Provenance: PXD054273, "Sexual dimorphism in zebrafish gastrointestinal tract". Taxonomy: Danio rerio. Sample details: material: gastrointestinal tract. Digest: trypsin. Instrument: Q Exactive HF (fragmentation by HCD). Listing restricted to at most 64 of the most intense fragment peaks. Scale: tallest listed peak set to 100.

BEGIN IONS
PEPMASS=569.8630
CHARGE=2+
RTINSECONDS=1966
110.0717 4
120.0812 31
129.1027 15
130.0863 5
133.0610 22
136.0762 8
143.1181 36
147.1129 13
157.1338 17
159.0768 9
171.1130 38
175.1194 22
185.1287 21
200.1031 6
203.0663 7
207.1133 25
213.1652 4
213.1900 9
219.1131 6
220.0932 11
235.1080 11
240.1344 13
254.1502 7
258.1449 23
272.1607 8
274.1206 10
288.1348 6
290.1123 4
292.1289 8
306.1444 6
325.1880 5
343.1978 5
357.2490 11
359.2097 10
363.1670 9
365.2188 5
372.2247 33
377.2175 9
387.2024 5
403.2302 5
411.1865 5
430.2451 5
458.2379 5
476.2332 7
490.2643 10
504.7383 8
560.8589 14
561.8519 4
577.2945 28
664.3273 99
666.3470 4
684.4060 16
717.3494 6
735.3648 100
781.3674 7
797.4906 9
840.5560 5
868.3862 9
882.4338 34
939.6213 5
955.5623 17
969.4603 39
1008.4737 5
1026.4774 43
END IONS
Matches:
1. QAVELLKPIK - 0.90
Elemental formula: C53H95N13O14 | Theoretical neutral mass: 1137.7121 Da | Backbone bonds with an ion: 4 of 9 | Protein: Tetratricopeptide repeat protein 38 (ttc38, A3KPN8) | Location: 392-401 | Protein's organism: Danio rerio | Residues the ladder does not order: Q1-A2, E4-K7, P8-I9
Peak annotations: 129.10 -> y1-18; 560.86 -> precursor-18^2; 147.11 -> y1; 357.25 -> y3; 200.10 -> b2; 130.09 -> y1-17; 411.19 -> b4-17; 840.56 -> y7; 939.62 -> y8